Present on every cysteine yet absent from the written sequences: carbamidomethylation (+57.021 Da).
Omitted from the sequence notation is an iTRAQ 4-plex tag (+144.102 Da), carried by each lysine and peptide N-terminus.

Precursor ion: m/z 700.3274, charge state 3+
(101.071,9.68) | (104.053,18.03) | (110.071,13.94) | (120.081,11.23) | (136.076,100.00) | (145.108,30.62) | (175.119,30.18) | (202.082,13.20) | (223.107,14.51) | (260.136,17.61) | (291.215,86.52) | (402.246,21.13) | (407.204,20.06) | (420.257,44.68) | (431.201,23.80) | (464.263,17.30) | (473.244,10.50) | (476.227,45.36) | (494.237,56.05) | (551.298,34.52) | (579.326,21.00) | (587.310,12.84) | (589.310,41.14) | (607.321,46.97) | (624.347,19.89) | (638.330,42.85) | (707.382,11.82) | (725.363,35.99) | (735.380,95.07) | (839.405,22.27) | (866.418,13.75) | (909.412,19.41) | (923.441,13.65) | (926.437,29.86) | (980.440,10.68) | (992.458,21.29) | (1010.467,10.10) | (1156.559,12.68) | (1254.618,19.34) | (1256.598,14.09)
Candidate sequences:
1. DFSLQMGSYSNSSMEK (99%)
Modified residues: only the fixed ones; Explained intensity: 82%; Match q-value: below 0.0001; Neutral mass: 2097.960 Da; Stretches of unproven order: none
Fragment assignments:
imm. Q	101.071
imm. M	104.053
imm. F	120.081
imm. Y	136.076
tag ion	145.108
int SN	202.082
b(1)+	260.136
y(1)+	291.215
y(2)-H2O+	402.246
b(2)+	407.204
y(2)+	420.257
b(3)-H2O+	476.227
b(3)+	494.237
y(3)+	551.298
a(4)+	579.326
b(4)-H2O+	589.310
b(4)+	607.321
y(4)+	638.330
a(5)+	707.382
y(5)+	725.363
b(5)+	735.380
y(6)+	839.405
b(6)+	866.418
y(7)-NH3+	909.412
b(7)+	923.441
y(7)+	926.437
b(8)-H2O+	992.458
b(8)+	1010.467

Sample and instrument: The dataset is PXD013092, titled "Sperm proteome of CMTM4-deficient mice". The sample analysed here came from Mus musculus. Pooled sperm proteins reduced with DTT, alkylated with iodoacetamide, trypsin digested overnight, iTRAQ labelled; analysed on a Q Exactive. Conditions of this sample: material: sperm; itraq mix: Cmtm4 knockout and wild type. Peptides were produced with trypsin as the protease. The peptides were measured on Q Exactive.